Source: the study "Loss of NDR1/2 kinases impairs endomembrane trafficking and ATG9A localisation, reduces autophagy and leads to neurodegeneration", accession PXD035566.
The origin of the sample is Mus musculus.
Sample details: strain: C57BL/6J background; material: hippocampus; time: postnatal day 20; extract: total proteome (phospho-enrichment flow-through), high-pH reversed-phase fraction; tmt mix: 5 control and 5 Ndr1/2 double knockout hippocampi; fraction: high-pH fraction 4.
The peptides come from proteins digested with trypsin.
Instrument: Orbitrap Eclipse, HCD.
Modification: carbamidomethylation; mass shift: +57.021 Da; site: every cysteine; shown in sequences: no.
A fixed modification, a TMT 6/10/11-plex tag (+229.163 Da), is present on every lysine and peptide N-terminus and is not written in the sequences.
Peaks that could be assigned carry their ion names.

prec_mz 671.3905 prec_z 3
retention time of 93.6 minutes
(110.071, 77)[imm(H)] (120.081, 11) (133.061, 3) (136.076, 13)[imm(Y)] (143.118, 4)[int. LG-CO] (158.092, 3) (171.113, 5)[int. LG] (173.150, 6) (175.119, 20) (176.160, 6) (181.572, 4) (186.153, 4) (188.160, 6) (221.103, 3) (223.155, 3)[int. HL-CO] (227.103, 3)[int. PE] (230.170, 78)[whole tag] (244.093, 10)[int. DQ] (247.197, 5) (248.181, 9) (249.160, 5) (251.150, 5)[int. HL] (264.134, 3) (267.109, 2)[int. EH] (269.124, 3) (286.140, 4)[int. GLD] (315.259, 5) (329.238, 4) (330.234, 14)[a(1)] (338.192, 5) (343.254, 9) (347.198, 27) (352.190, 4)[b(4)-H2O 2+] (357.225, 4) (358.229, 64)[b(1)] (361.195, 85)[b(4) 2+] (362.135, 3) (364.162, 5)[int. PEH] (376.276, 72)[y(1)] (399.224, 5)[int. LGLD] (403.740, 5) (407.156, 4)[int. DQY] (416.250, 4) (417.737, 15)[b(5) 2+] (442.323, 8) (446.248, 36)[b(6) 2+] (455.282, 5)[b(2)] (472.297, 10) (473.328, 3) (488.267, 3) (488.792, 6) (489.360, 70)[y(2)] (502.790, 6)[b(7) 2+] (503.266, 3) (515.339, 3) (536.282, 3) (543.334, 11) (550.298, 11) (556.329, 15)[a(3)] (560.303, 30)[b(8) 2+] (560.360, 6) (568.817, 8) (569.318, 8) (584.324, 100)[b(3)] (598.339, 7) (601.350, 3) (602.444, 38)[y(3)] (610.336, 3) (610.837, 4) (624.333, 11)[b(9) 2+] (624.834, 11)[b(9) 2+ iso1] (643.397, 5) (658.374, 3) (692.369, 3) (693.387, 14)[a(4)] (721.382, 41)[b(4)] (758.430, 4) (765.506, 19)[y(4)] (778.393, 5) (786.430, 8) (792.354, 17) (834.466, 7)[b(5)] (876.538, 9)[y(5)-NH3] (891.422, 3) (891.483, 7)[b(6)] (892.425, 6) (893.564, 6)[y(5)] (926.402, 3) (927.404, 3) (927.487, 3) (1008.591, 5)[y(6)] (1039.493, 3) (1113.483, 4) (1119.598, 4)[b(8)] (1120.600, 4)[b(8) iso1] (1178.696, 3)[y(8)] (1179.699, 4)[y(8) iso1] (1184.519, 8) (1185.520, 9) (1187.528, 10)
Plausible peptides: {"QPEHLGLDQYIIK": "99%"}
Elemental formula: C87[13C]8H152N20[15N]2O25; Share of listed intensity explained: 72%; Bond coverage: 12 of 12; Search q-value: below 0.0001; Protein: Calcium uptake protein 1, mitochondrial (Micu1, Q8VCX5); Location: 164-176; Organism: Mus musculus; Neutral mass: 2011.150 Da; Stretches of unproven order: none